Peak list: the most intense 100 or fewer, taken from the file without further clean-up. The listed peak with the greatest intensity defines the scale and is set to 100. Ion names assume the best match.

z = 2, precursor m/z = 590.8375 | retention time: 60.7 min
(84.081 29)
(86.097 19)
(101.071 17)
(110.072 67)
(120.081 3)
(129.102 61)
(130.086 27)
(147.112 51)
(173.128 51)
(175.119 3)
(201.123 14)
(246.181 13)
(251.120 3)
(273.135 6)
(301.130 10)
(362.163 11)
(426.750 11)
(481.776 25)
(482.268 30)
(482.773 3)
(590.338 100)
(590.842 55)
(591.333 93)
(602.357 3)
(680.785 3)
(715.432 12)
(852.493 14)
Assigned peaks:
84.081 immonium K-NH3
86.097 immonium L/I
101.071 immonium Q
110.072 immonium H
129.102 y(1)-H2O
130.086 y(1)-NH3
147.112 y(1)
173.128 a(2)
201.123 b(2)
246.181 y(2)
426.750 y(8) 2+
481.776 y(9)-H2O 2+
482.268 y(9)-NH3 2+
482.773 y(9)-NH3 2+ iso1
715.432 y(7)
852.493 y(8)
Match: TVQHLEGGIVK (99%)
Mods: none | Elemental formula: C52H89N15O16 | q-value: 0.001 | Protein: Membrane fusion protein (MFP) family protein (PP_1797, Q88LY0) | Organism: Pseudomonas putida

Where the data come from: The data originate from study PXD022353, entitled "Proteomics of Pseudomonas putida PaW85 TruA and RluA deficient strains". The sample comes from Pseudomonas putida KT2440. Sample conditions: strain: PaW85 (KT2440 isogenic); material: whole cells; genotype: wild type; medium: M9 glucose + casamino acids; time: mid-log phase. Protein digestion was performed with trypsin. The measurements were made on LTQ Orbitrap XL.